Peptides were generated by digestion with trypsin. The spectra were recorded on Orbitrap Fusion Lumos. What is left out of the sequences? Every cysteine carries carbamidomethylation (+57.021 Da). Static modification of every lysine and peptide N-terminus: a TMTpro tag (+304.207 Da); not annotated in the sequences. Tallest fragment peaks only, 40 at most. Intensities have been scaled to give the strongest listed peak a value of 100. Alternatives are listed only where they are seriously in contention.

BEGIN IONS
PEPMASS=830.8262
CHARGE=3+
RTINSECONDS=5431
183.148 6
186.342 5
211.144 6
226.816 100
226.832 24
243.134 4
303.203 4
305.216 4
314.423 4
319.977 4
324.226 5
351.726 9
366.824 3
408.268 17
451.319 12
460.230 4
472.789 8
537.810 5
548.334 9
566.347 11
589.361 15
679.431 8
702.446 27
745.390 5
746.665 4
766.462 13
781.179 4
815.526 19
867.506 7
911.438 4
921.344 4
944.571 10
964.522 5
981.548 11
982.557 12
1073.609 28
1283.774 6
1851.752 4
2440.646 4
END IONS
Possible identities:
#1 VGQILEEPLLINTSLS(fo)K [fairly high]
Modified residues: formylation on S16
Elemental formula: C100[13C]14H194N22[15N]4O34
Mass error: -1.4 ppm
Explained intensity: 49%
Bonds covered: 11 of 16
Stretches of unproven order: V1-Q3, P8-I11
Ions assigned: 183.15 (internal PL-CO) | 211.14 (internal PL) | 243.13 (internal LE) | 305.22 (tag ion) | 324.23 (internal PLL) | 451.32 (y1) | 548.33 (y2-H2O) | 566.35 (y2) | 589.36 (b3) | 679.43 (y3) | 702.45 (b4) | 766.46 (y4) | 815.53 (b5) | 867.51 (y5) | 944.57 (b6) | 964.52 (y6-NH3) | 981.55 (y6) | 982.56 (y6 isotope) | 1073.61 (b7)